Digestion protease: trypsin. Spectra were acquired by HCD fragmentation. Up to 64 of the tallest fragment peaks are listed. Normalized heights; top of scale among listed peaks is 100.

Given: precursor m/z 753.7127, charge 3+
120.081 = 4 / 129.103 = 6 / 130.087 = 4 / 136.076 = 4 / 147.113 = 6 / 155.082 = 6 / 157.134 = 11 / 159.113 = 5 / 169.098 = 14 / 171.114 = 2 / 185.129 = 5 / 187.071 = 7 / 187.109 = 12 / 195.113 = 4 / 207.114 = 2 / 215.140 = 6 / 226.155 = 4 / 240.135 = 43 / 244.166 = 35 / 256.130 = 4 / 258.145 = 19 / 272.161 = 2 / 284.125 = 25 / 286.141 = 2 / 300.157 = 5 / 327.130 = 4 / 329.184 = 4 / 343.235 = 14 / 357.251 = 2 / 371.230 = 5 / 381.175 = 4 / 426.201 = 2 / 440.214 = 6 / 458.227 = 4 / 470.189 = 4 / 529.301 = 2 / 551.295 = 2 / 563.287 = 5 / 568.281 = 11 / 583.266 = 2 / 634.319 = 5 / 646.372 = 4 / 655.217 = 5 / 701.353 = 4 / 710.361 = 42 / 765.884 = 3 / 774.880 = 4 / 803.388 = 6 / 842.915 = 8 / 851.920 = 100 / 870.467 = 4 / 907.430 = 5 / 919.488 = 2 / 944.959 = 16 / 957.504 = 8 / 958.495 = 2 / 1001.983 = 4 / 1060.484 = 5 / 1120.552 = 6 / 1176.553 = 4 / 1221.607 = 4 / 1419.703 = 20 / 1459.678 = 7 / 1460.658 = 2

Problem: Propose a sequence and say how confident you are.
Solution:
1) VSAIGEPGEPTTYSSHSTTLPK: 0.99

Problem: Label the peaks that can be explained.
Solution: 129.10 = y1-H2O; 130.09 = y1-NH3; 136.08 = imm Y; 147.11 = y1; 155.08 = internal PG; 157.13 = internal AI-CO; 159.11 = a2; 169.10 = b2-H2O; 171.11 = internal IG; 185.13 = internal AI; 187.07 = internal GE; 187.11 = b2; 215.14 = internal TL; 226.16 = y2-H2O; 240.14 = b3-H2O; 244.17 = y2; 258.15 = b3; 272.16 = internal SAI; 284.13 = internal GEP; 300.16 = internal IGE; 329.18 = internal SAIG; 343.24 = a4; 357.25 = y3; 371.23 = b4; 381.18 = internal PGEP; 646.37 = y6; 701.35 = y13-H2O 2+; 710.36 = y13 2+; 765.88 = y14-H2O 2+; 774.88 = y14 2+; 803.39 = y15 2+; 842.92 = y16-H2O 2+; 851.92 = y16 2+; 870.47 = y8; 907.43 = y17-H2O 2+; 944.96 = y18 2+; 957.50 = y9; 1120.55 = y10; 1221.61 = y11; 1419.70 = y13

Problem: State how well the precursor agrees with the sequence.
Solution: +4.3 ppm, based on a calculated m/z of 753.7095.

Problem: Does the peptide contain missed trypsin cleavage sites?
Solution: The peptide contains none.

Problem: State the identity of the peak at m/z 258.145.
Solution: The m/z 258.145 peak is b3, meaning the first 3 residues (VSA), charge 1+.

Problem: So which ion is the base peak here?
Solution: The ion y16 2+ accounts for m/z 851.920: the last 16 residues (PGEPTTYSSHSTTLPK), charge 2+.